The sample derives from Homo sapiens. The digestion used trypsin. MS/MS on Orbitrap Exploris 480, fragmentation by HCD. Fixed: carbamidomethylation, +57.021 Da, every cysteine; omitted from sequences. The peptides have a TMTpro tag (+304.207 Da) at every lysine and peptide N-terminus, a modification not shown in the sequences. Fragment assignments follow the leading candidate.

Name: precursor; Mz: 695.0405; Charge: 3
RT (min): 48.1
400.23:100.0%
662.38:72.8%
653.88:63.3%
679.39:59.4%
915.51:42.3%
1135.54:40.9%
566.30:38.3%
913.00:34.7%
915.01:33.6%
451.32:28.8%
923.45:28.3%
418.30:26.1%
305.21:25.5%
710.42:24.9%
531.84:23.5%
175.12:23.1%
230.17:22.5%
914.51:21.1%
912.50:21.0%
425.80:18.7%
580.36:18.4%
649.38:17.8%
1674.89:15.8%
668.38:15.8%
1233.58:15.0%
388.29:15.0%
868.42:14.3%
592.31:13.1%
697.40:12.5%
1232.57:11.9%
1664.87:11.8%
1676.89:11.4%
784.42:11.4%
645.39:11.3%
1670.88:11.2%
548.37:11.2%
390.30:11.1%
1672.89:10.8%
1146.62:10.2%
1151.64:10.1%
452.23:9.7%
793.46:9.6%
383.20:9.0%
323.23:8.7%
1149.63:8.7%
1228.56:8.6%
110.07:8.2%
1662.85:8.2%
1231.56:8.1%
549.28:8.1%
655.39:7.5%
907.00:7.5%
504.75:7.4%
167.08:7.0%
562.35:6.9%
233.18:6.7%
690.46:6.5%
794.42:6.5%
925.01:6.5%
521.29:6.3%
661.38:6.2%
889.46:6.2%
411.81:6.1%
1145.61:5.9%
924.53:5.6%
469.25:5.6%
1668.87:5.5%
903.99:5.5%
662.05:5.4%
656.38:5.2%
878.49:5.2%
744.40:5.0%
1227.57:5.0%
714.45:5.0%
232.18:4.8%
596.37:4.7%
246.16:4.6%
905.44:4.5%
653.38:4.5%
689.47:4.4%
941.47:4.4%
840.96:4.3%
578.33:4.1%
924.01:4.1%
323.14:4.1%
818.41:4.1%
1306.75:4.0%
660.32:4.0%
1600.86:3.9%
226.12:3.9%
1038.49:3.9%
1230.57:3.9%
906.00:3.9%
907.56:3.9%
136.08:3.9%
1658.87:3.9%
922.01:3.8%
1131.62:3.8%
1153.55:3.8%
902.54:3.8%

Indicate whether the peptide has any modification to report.
Yes, it bears phosphorylation on S9.

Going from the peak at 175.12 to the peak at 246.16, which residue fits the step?
The two peaks differ by 71.04; this matches alanine (A), residue mass 71.04.

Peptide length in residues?
13 amino acid residues.

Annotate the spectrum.
y1 175.12, y2 246.16, y4 400.23, b1 418.30, b2^2 425.80, b4^2 531.84, b5^2 596.37, b6 1306.75, b6^2 653.88, b7^2 710.42, y4-NH3 383.20, y5-H3PO4 469.25, y6-H3PO4 566.30, y7-H3PO4 679.39, y8-H3PO4 794.42, y9-H3PO4 923.45, y10-H3PO4 1038.49, y11-H3PO4 1135.54, y12-H3PO4^2 784.42, b9-H3PO4^2 793.46, a1 390.30, p-H3PO4^3 662.38, internal-PGA 226.12, internal-KPD 645.39, cleaved tag 305.21

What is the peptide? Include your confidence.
{"IKPDEDLPS[Phospho]PGAR": 0.99}

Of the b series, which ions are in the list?
b1, b2, b4, b5, b6 and b7.

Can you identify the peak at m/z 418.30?
The signal at m/z 418.30 is annotated b1: the first residue (I), charge 1+.